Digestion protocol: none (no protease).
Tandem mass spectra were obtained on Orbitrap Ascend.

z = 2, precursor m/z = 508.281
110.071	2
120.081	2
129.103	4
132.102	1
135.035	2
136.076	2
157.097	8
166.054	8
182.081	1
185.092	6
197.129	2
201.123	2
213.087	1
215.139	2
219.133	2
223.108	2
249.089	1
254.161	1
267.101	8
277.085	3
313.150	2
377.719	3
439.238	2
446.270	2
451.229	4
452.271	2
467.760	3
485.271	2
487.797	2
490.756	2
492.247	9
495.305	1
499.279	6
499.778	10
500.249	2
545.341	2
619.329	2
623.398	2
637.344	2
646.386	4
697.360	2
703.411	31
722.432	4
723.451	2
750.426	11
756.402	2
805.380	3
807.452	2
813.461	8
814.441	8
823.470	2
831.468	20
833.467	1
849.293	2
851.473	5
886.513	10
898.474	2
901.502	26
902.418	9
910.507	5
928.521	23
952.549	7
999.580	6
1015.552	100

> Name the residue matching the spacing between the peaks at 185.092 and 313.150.
The gap comes to 128.058. The residue that fits is glutamine (Q), residue mass 128.059.

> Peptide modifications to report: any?
No.

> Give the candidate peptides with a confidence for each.
SPQGTVRTAV (confident)

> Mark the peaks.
{"157.097": "a2", "185.092": "b2", "313.150": "b3", "446.270": "y4", "499.279": "p-H2O++", "545.341": "y5", "646.386": "y6", "703.411": "y7", "813.461": "y8-H2O", "814.441": "y8-NH3", "831.468": "y8", "898.474": "b9", "910.507": "y9-H2O", "928.521": "y9", "1015.552": "p"}

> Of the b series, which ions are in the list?
b2, b3 and b9.

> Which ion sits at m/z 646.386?
mz=646.386; ion=y6; description=the last 6 residues (TVRTAV), charge 1+